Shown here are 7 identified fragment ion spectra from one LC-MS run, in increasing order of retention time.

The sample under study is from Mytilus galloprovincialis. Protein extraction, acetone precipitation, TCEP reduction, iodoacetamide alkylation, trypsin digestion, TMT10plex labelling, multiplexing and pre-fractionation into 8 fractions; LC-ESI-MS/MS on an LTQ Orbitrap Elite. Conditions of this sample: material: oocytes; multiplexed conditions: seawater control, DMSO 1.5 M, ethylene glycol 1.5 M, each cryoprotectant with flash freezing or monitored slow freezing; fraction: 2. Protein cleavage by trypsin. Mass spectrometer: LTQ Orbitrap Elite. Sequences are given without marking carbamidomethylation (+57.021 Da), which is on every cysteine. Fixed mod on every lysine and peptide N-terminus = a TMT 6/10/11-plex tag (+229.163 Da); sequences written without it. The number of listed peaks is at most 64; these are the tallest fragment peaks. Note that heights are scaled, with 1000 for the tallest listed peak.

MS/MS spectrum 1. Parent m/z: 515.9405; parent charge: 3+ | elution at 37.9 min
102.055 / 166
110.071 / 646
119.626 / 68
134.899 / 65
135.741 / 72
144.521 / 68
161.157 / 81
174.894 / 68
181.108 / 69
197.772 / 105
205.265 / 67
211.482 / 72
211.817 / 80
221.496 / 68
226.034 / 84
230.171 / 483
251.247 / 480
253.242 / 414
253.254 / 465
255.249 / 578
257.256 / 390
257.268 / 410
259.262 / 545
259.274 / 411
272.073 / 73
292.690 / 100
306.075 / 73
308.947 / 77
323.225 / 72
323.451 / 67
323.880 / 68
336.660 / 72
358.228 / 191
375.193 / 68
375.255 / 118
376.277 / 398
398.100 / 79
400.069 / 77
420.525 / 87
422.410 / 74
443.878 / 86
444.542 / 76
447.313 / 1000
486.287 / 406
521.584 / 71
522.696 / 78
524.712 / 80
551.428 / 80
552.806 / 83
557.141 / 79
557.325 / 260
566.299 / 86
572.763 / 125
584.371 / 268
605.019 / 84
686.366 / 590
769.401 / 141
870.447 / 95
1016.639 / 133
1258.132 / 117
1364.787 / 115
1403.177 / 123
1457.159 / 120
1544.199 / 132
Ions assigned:
  376.277 y1 +K
  447.313 y2 +A
  584.371 y3 +H
  292.690 y3++
  358.228 b1 +Q
  486.287 b2 +Q
  557.325 b3 +A
  686.366 b4 +E
  769.401 b5-CH4SO
  102.055 imm E
  110.071 imm H
  230.171 cleaved tag
Proposed peptides:
- QQAEM(+15.99)EHAK	high, 99%
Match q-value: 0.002

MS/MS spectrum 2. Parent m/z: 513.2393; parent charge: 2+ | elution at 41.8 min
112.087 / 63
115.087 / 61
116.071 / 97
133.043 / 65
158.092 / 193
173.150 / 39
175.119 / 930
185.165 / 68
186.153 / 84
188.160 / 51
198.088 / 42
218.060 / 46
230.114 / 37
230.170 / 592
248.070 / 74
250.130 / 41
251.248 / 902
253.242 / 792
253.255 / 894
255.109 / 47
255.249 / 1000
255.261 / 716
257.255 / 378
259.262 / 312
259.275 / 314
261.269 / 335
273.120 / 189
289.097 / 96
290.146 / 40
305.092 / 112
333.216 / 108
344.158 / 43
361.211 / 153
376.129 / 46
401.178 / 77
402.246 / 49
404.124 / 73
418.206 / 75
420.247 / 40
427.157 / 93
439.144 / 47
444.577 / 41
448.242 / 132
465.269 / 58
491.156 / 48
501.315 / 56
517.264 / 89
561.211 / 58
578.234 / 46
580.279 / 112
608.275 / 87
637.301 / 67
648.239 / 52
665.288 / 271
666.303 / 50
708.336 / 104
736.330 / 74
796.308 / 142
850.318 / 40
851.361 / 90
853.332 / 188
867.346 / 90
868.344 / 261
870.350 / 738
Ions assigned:
  175.119 y1 +R
  290.146 y2 +D
  418.206 y4 +GA
  578.234 y5 +C
  361.211 b1 +M
  448.242 b2 +S
  608.275 b3 +C
  665.288 b4 +G
  736.330 b5 +A
  851.361 b6 +D
  158.092 y1-NH3
  273.120 y2-NH3
  344.158 y3-NH3
  401.178 y4-NH3
  561.211 y5-NH3
  648.239 y6-NH3
  333.216 a1
  420.247 a2
  580.279 a3
  637.301 a4
  708.336 a5
  289.097 int. CGA
  305.092 int. SCG
  376.129 int. SCGA
  404.124 int. CGAD
  112.087 imm R-NH3
  133.043 imm C(cam)
  230.170 cleaved tag
Proposed peptides:
- MSCGADR	high, 99%
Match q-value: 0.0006

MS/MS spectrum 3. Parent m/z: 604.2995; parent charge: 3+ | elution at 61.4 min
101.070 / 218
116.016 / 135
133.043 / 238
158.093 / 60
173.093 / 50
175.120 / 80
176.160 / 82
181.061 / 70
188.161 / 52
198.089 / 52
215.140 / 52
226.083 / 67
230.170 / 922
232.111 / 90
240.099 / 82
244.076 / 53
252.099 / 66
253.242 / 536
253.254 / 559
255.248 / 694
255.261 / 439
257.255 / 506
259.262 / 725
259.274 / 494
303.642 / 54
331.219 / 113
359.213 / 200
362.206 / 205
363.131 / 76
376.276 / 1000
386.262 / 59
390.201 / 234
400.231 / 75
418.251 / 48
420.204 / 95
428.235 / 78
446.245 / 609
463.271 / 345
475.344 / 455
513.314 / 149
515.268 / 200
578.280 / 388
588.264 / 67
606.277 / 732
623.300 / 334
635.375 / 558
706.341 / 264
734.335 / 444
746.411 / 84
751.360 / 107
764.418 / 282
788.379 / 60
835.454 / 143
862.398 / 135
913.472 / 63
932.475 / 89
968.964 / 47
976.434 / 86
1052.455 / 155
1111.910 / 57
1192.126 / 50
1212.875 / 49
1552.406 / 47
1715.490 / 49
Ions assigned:
  376.276 y1 +K
  475.344 y2 +V
  635.375 y3 +C
  764.418 y4 +E
  835.454 y5 +A
  359.213 b1 +E
  446.245 b2 +S
  606.277 b3 +C
  734.335 b4 +Q
  862.398 b5 +Q
  976.434 b6 +N
  746.411 y4-H2O
  932.475 y6-NH3
  428.235 b2-H2O
  588.264 b3-H2O
  331.219 a1
  418.251 a2
  578.280 a3
  706.341 a4
  101.070 imm Q
  133.043 imm C(cam)
  230.170 cleaved tag
Proposed peptides:
- ESCQQNAECVK	high, 99%
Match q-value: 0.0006

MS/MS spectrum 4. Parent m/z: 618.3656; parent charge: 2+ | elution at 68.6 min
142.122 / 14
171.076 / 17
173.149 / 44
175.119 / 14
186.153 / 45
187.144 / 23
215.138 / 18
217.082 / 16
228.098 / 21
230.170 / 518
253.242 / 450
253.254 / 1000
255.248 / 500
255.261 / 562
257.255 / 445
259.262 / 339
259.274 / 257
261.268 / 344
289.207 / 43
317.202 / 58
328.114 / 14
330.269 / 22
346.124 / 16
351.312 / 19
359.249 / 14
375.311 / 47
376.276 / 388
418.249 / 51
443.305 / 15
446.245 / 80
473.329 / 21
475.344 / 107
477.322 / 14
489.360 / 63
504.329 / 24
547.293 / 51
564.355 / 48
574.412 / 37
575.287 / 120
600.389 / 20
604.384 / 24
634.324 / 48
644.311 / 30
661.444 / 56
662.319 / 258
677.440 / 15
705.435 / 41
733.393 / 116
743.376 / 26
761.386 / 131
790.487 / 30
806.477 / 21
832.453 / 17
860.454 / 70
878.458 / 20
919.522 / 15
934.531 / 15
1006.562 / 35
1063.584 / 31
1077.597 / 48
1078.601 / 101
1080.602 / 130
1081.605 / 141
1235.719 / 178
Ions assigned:
  376.276 y1 +K
  475.344 y2 +V
  574.412 y3 +V
  661.444 y4 +S
  790.487 y5 +E
  919.522 y6 +E
  317.202 b1 +S
  446.245 b2 +E
  575.287 b3 +E
  662.319 b4 +S
  761.386 b5 +V
  860.454 b6 +V
  359.249 y1-NH3
  644.311 b4-H2O
  743.376 b5-H2O
  289.207 a1
  418.249 a2
  547.293 a3
  634.324 a4
  733.393 a5
  1235.719 precursor
  328.114 int. EES-H2O
  346.124 int. EES
  230.170 cleaved tag
Proposed peptides:
- SEESVVK	high, 99%
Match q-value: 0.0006

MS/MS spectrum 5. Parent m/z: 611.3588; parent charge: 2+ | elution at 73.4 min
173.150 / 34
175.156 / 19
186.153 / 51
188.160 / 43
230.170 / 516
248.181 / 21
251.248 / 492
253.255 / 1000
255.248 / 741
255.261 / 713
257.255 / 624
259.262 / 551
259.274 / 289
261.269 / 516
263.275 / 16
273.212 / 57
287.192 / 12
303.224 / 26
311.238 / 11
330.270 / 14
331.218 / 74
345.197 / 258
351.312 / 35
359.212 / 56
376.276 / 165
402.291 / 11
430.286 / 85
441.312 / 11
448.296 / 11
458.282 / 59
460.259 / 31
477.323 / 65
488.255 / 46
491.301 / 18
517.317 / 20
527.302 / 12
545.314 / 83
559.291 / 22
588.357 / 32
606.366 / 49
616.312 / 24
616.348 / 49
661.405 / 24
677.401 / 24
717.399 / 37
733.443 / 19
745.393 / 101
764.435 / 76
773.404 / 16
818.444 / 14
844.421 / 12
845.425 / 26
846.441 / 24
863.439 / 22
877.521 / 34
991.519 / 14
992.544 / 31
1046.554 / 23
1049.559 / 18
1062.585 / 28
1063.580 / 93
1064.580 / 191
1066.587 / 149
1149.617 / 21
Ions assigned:
  376.276 y1 +K
  477.323 y2 +T
  606.366 y3 +E
  677.401 y4 +A
  764.435 y5 +S
  877.521 y6 +I
  345.197 b1 +D
  458.282 b2 +I
  545.314 b3 +S
  616.348 b4 +A
  745.393 b5 +E
  846.441 b6 +T
  588.357 y3-H2O
  527.302 b3-H2O
  430.286 a2
  517.317 a3
  717.399 a5
  818.444 a6
  230.170 cleaved tag
Proposed peptides:
- DISAETK	fairly high, 90%
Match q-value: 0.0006

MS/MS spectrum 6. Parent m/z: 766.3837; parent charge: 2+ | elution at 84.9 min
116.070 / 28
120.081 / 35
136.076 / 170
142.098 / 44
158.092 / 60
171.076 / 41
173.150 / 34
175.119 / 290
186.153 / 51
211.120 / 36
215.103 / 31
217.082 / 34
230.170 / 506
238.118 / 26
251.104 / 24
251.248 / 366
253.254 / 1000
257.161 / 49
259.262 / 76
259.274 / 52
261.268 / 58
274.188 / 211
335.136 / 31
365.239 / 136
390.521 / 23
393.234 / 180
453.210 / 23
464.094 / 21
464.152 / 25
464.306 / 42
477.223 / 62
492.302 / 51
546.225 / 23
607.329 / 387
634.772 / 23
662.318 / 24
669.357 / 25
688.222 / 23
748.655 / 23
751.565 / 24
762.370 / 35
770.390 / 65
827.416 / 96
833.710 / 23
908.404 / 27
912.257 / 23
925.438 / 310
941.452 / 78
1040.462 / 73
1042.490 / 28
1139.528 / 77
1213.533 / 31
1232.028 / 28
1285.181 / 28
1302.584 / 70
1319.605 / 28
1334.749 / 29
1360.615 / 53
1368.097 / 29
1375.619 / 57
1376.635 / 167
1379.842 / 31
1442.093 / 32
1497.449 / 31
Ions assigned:
  175.119 y1 +R
  274.188 y2 +V
  762.370 y7
  925.438 y8 +Y
  1040.462 y9 +D
  1139.528 y10 +V
  393.234 b1 +Y
  492.302 b2 +V
  607.329 b3 +D
  770.390 b4 +Y
  827.416 b5 +G
  941.452 b6 +N
  158.092 y1-NH3
  257.161 y2-NH3
  908.404 y8-NH3
  365.239 a1
  464.306 a2
  215.103 int. VD
  217.082 int. SE
  335.136 int. YGN
  136.076 imm Y
  230.170 cleaved tag
Proposed peptides:
- YVDYGNTSEVR	high, 99%
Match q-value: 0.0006

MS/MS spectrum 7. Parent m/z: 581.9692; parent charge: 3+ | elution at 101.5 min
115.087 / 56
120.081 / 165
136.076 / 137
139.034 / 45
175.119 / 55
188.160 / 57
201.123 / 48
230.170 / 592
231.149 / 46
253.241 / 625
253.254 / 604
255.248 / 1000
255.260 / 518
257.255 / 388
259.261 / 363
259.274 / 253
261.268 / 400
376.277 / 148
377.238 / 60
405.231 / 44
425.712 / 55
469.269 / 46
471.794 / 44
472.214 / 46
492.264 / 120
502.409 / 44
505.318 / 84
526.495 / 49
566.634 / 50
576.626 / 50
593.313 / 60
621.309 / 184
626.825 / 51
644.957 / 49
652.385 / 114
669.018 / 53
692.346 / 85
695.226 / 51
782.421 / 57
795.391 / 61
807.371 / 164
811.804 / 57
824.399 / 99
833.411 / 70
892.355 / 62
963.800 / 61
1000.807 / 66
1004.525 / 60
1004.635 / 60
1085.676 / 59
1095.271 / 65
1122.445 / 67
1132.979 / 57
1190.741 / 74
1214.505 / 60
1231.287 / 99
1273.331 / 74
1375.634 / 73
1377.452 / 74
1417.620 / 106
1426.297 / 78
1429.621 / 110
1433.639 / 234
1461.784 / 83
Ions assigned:
  376.277 y1 +K
  505.318 y2 +E
  652.385 y3 +F
  469.269 y5++ +RE
  626.825 y8++ +EAD
  377.238 b1 +F
  492.264 b2 +D
  621.309 b3 +E
  692.346 b4 +A
  807.371 b5 +D
  593.313 a3
  120.081 imm F
  230.170 cleaved tag
Proposed peptides:
- FDEADREFEK	fairly high, 90%
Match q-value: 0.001